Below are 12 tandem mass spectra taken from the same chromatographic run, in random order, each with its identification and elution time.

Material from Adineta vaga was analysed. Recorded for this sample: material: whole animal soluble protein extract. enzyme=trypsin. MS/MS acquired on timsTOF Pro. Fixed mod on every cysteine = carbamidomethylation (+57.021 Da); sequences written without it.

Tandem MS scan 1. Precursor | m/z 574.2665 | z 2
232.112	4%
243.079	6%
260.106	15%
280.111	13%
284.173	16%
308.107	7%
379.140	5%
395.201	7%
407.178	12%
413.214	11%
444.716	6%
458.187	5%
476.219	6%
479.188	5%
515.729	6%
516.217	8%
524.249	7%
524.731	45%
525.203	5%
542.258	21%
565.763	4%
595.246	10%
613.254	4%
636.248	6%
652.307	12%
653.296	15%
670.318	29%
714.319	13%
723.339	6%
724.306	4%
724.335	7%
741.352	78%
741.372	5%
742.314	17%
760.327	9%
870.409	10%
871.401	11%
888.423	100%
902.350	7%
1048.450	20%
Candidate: VCFAQEEHK
Assignment confidence: 99%
Close rivals: none close
Ion assignments:
888.423: y(7)
741.352: y(6)
524.731: y(8)++
670.318: y(5)
542.258: y(4)
1048.450: y(8)
284.173: y(2)
260.106: b(2)
653.296: y(5)-NH3
280.111: internal CF-CO
407.178: b(3)
652.307: y(5)-H2O
413.214: y(3)
871.401: y(7)-NH3
870.409: y(7)-H2O
516.217: y(8)-NH3++
395.201: y(3)-H2O
724.335: y(6)-NH3
308.107: internal CF
524.249: y(4)-H2O
444.716: y(7)++
515.729: y(8)-H2O++
723.339: y(6)-H2O
476.219: internal FAQE
458.187: internal AQEE
232.112: a(2)
Elution time: 8.6 minutes

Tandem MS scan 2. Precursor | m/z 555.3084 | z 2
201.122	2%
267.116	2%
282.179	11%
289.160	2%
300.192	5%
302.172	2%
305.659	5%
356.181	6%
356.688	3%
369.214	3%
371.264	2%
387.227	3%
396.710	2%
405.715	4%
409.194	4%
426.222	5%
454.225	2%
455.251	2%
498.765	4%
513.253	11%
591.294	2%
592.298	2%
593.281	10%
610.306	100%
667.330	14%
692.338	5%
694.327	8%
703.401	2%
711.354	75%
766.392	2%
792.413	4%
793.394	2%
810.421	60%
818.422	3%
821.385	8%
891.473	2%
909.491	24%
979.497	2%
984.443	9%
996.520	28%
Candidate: ISVVTPSHNR
Assignment confidence: 99%
Close rivals: none close
Ion assignments:
610.306: y(5)
711.354: y(6)
810.421: y(7)
996.520: y(9)
909.491: y(8)
282.179: b(3)-H2O
513.253: y(4)
593.281: y(5)-NH3
694.327: y(6)-NH3
356.181: y(6)++
305.659: y(5)++
426.222: y(3)
300.192: b(3)
792.413: y(7)-H2O
405.715: y(7)++
498.765: y(9)++
409.194: y(3)-NH3
387.227: internal SVVT
592.298: y(5)-H2O
396.710: y(7)-H2O++
793.394: y(7)-NH3
455.251: y(8)++
289.160: y(2)
891.473: y(8)-H2O
979.497: y(9)-NH3
201.122: b(2)
Elution time: 11.6 minutes

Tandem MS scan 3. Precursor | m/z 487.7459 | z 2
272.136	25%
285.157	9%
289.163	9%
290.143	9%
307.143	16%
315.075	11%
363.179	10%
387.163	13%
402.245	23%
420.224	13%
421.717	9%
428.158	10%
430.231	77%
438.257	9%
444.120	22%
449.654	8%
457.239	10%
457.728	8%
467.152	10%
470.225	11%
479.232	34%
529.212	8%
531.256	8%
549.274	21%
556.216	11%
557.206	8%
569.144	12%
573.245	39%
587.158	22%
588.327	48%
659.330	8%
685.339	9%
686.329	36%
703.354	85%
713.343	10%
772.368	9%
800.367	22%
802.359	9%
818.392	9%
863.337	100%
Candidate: DRDWINR
Assignment confidence: 99%
Close rivals: none close
Ion assignments:
703.354: y(5)
430.231: y(6)++
588.327: y(4)
573.245: b(4)
686.329: b(5)
479.232: parent-NH3++
272.136: b(2)
402.245: y(3)
800.367: b(6)
387.163: b(3)
556.216: b(4)-NH3
685.339: y(5)-H2O
289.163: y(2)
421.717: y(6)-NH3++
Elution time: 16.7 minutes

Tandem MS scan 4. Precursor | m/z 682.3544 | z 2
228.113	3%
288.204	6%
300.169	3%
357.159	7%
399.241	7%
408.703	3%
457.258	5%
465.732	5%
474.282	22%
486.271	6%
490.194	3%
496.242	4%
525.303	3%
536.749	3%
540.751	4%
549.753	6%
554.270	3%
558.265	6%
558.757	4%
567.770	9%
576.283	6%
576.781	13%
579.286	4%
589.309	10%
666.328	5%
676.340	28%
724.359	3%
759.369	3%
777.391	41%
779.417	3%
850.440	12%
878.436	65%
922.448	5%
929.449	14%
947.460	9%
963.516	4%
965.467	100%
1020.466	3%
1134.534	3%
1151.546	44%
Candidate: VLWSTTSDWLR
Assignment confidence: 99%
Close rivals: none close
Ion assignments:
965.467: y(8)
878.436: y(7)
1151.546: y(9)
777.391: y(6)
676.340: y(5)
474.282: y(3)
589.309: y(4)
947.460: y(8)-H2O
567.770: y(9)-NH3++
399.241: b(3)
576.283: y(9)++
288.204: y(2)
486.271: b(4)
457.258: y(3)-NH3
759.369: y(6)-H2O
1134.534: y(9)-NH3
300.169: internal LW
490.194: internal TSDW
Elution time: 71.6 minutes

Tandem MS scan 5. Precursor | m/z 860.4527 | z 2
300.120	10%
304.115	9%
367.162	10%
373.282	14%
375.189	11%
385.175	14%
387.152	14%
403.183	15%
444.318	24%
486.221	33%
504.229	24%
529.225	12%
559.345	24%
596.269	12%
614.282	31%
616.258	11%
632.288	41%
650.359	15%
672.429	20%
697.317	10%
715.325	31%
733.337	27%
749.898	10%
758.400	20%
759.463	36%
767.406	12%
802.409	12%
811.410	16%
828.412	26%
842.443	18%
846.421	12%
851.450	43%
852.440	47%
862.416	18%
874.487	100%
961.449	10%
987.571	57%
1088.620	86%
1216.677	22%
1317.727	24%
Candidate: VSSETQTIDSLDALLK
Assignment confidence: 99%
Close rivals: none close
Ion assignments:
874.487: y(8)
1088.620: y(10)
987.571: y(9)
851.450: parent-H2O++
632.288: b(6)
759.463: y(7)
486.221: b(5)-H2O
614.282: b(6)-H2O
715.325: b(7)-H2O
733.337: b(7)
828.412: b(8)-H2O
504.229: b(5)
559.345: y(5)
444.318: y(4)
1317.727: y(12)
1216.677: y(11)
758.400: y(14)-H2O++
672.429: y(6)
403.183: b(4)
650.359: y(12)-H2O++
385.175: b(4)-H2O
373.282: y(3)
802.409: y(15)-NH3++
767.406: y(14)++
846.421: b(8)
375.189: a(4)
961.449: b(9)
304.115: internal SSE
Elution time: 76.4 minutes

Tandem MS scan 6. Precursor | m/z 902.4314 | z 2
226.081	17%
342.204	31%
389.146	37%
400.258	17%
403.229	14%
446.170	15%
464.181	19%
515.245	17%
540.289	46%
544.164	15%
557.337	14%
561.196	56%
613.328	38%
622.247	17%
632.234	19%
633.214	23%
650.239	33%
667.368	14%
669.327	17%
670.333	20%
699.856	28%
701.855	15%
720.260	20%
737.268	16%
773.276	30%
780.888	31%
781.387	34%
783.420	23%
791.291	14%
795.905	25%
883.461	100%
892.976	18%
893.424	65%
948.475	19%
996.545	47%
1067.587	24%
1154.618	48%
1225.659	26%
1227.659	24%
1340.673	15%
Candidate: ENYGDASAITLEHIDR
Assignment confidence: 99%
Close rivals: none close
Ion assignments:
883.461: y(7)
893.424: parent-H2O++
561.196: b(5)-H2O
1154.618: y(10)
996.545: y(8)
540.289: y(4)
613.328: y(11)++
389.146: b(3)-H2O
781.387: y(14)++ isotope
650.239: b(6)
780.888: y(14)++
1225.659: y(11)
1067.587: y(9)
633.214: b(6)-NH3
720.260: b(7)-NH3
632.234: b(6)-H2O
464.181: b(4)
226.081: b(2)-H2O
669.327: y(5)
622.247: a(6)
737.268: b(7)
446.170: b(4)-H2O
1340.673: y(12)
791.291: b(8)-NH3
403.229: y(3)
Elution time: 47.8 minutes

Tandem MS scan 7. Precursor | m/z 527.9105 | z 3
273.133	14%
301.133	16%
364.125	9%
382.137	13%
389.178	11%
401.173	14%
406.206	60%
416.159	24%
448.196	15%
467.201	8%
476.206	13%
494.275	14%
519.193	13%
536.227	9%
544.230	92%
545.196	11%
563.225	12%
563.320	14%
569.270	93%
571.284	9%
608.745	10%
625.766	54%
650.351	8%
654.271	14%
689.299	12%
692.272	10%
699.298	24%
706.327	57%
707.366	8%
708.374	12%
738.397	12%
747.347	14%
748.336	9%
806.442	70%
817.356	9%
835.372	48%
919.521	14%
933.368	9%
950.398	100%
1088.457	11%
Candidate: ALFYHDEHYGSSR
Assignment confidence: 99%
Close rivals: none close
Ion assignments:
950.398: y(8)
569.270: y(5)
544.230: y(9)++
406.206: y(4)
706.327: y(6)
625.766: y(10)++
835.372: y(7)
416.159: internal YHD
699.298: y(11)++
301.133: internal YH
448.196: internal FYH
273.133: internal YH-CO
747.347: b(6)
519.193: internal HDEH
382.137: internal HDE
563.225: internal FYHD
689.299: y(6)-NH3
389.178: y(4)-NH3
817.356: y(7)-H2O
933.368: y(8)-NH3
364.125: internal HDE-H2O
Probably mixed in: HIVGSPFTAK (2+, m/z 528.80): b(5) 494.275, y(5) 563.320, y(6) 650.351, b(7) 738.397, y(8) 806.442, y(9) 919.521
Elution time: 22.1 minutes

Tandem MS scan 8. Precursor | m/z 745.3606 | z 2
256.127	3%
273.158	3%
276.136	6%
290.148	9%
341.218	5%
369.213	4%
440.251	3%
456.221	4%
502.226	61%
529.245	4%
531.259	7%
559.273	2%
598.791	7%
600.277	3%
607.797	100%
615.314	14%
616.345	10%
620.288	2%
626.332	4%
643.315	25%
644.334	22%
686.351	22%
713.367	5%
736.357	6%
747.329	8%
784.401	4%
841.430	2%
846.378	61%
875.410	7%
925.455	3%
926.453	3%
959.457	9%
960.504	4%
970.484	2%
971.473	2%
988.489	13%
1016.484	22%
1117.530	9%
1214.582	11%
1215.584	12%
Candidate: FGAPTGICALPDDR
Assignment confidence: 99%
Close rivals: none close
Ion assignments:
607.797: y(11)++
846.378: y(7)
502.226: y(4)
643.315: y(12)++
686.351: y(6)
1016.484: y(9)
644.334: b(7)
615.314: y(5)
988.489: b(10)
1215.584: y(11) isotope
1214.582: y(11)
616.345: a(7)
1117.530: y(10)
290.148: y(2)
959.457: y(8)
875.410: b(9)
531.259: b(6)
598.791: y(11)-H2O++
736.357: parent-H2O++
276.136: b(3)
626.332: b(7)-H2O
369.213: internal PTGI
960.504: a(10)
529.245: internal PTGIC
456.221: b(5)-H2O
256.127: internal PTG
970.484: b(10)-H2O
559.273: y(10)++
Elution time: 52.9 minutes

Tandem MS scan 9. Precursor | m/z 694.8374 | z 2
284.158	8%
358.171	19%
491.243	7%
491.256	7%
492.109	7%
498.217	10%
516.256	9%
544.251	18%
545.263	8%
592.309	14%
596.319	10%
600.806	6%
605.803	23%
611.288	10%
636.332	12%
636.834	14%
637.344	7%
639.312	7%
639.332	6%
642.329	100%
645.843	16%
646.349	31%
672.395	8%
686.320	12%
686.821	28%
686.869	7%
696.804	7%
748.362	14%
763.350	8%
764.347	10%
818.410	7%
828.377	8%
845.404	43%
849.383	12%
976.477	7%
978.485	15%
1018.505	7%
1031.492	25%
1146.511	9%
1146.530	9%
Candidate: NKDWPHLYCR
Assignment confidence: 90%
Close rivals: none close
Ion assignments:
845.404: y(6)
1031.492: y(7)
358.171: b(3)
544.251: b(4)
748.362: y(5)
686.320: parent-NH3++
611.288: y(4)
498.217: y(3)
516.256: y(7)++
1146.511: y(8)
828.377: y(6)-NH3
Elution time: 24.5 minutes

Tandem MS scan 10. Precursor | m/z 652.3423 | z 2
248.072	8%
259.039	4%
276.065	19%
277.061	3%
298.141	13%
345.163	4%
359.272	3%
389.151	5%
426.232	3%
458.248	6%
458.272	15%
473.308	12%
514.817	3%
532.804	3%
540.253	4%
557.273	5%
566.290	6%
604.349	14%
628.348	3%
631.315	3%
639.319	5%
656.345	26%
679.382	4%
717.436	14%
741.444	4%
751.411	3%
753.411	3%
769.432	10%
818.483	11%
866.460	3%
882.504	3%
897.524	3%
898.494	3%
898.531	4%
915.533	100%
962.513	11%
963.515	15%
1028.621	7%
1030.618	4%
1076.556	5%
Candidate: DCLPTIMNVLK
Assignment confidence: 99%
Close rivals: none close
Ion assignments:
915.533: y(8)
656.345: internal PTIMNV
276.065: b(2)
458.272: y(8)++
604.349: y(5)
717.436: y(6)
473.308: y(4)
818.483: y(7)
248.072: a(2)
1028.621: y(9)
458.248: internal IMNV
389.151: b(3)
557.273: internal PTIMN
345.163: internal MNV
359.272: y(3)
897.524: y(8)-H2O
514.817: y(9)++
898.494: y(8)-NH3
Elution time: 78.0 minutes

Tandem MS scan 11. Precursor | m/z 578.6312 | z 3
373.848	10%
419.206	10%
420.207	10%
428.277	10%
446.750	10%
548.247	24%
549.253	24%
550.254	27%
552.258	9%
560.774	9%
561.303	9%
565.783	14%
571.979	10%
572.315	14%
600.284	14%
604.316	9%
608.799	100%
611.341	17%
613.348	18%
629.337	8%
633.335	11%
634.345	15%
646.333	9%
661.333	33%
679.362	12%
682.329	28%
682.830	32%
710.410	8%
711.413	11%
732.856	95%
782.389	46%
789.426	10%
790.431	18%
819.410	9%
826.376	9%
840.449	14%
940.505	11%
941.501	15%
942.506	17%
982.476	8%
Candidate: GLVTFPHYFEDRPR
Assignment confidence: 99%
Close rivals: none close
Ion assignments:
608.799: y(9)++
732.856: y(11)++
782.389: y(12)++
682.830: y(10)++ isotope
682.329: y(10)++
548.247: internal FEDR
600.284: y(9)-NH3++
428.277: y(3)
819.410: y(6)
982.476: y(7)
Elution time: 50.3 minutes

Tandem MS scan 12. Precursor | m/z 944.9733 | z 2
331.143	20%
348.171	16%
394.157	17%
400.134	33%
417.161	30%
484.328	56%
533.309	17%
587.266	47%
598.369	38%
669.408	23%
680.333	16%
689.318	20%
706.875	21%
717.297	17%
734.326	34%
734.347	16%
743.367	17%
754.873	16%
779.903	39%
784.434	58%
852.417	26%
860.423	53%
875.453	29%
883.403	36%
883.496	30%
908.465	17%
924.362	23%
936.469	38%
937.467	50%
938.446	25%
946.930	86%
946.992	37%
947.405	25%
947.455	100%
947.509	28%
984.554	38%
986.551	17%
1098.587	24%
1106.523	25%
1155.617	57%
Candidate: GICQQFGNTVDANPVLR
Assignment confidence: 99%
Close rivals: none close
Ion assignments:
784.434: y(7)
1155.617: y(11)
484.328: y(4)
587.266: b(5)
779.903: y(14)++
598.369: y(5)
984.554: y(9)
936.469: parent-NH3++
734.326: b(6)
883.496: y(8)
1098.587: y(10)
669.408: y(6)
706.875: y(13)-H2O++
331.143: b(3)
717.297: b(6)-NH3
Elution time: 57.8 minutes